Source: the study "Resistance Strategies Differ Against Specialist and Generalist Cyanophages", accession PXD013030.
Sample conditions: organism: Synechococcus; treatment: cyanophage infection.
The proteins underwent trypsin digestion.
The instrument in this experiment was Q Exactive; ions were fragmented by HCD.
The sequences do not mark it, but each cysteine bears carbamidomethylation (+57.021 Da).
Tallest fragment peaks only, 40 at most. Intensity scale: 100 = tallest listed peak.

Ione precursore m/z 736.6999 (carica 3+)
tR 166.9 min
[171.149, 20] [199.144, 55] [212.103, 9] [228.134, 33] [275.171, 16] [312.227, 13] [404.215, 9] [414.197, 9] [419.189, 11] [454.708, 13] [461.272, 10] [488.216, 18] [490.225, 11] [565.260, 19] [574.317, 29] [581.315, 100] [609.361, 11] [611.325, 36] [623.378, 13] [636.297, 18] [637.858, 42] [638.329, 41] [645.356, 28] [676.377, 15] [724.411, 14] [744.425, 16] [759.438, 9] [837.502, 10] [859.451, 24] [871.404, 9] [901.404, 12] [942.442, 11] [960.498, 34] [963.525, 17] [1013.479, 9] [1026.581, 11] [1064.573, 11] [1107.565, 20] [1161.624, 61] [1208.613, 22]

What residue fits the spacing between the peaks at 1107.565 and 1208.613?
The observed gap, 101.048, agrees with the residue mass of threonine (T), 101.048.

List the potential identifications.
* VQMEPSTQVTFTDVAGIEGAK, 0.99

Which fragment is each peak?
| m/z | ion |
|---|---|
| 275.171 | y3 |
| 404.215 | y4 |
| 574.317 | y6 |
| 645.356 | y7 |
| 744.425 | y8 |
| 859.451 | y9 |
| 960.498 | y10 |
| 1107.565 | y11 |
| 1208.613 | y12 |
| 228.134 | b2 |
| 488.216 | b4 |
| 901.404 | b8 |
| 414.197 | internal PSTQ |

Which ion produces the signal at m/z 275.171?
It is y3 at m/z 275.171: the last 3 residues (GAK), charge 1+.

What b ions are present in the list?
b2, b4 and b8.

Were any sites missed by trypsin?
Zero missed sites.